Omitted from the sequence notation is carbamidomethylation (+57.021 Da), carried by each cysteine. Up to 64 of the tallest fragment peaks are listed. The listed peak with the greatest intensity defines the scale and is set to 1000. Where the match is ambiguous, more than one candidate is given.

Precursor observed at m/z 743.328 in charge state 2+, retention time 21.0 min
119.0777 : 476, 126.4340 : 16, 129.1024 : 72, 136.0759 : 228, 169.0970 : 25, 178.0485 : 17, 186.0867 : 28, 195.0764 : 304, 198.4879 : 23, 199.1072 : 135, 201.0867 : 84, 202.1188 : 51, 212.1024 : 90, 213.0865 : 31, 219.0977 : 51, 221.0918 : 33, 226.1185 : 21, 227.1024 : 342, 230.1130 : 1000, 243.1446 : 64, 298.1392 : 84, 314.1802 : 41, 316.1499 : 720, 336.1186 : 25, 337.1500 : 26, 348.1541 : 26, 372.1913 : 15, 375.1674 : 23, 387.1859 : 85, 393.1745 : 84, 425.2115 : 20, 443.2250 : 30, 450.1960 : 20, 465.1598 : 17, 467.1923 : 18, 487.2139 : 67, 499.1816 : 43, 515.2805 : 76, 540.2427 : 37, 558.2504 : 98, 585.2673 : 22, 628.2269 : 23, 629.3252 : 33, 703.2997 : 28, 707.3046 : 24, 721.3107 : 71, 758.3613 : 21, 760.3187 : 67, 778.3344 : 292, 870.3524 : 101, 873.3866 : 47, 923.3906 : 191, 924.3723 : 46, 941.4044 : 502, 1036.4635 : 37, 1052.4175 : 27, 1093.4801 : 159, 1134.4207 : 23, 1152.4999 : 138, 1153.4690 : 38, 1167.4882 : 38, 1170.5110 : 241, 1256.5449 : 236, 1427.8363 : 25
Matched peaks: {"136.0759": "imm(Y)", "169.0970": "int(AP)", "199.1072": "int(PE-CO)", "201.0867": "y2-H2O", "202.1188": "a2", "212.1024": "b2-H2O", "213.0865": "b2-NH3", "219.0977": "y2", "221.0918": "int(YG)", "227.1024": "int(PE)", "230.1130": "b2", "243.1446": "int(NK)", "298.1392": "y3-H2O", "314.1802": "int(NKA)", "316.1499": "y3", "336.1186": "int(GYD)", "375.1674": "b3-H2O", "387.1859": "y4", "393.1745": "b3", "443.2250": "int(ENKA)", "450.1960": "b4", "465.1598": "int(GYDE)", "487.2139": "int(DENK)", "499.1816": "int(YGYD)", "515.2805": "y5", "629.3252": "y6", "758.3613": "y7", "873.3866": "y8", "1036.4635": "y9", "1093.4801": "y10", "1152.4999": "b10-H2O", "1153.4690": "b10-NH3", "1170.5110": "b10", "1256.5449": "y11"}
Top candidate: TQYGYDENKAPEA (confident, 99%)
Source protein: ACB domain-containing protein (SMACR_01001, A0A8S8ZKQ8) | Residues: 85-97 | Organism: Sordaria macrospora | Cleavage: one end was not made by the enzyme

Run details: The material is from Sordaria macrospora. Experimental condition: strain: R19027 (wild type); genotype: wild type; genome: PRJNA391581; material: mycelium; time: 7 days; medium: BMM liquid medium; method: trypsin digestion, pH 8. The enzyme used for digestion was trypsin.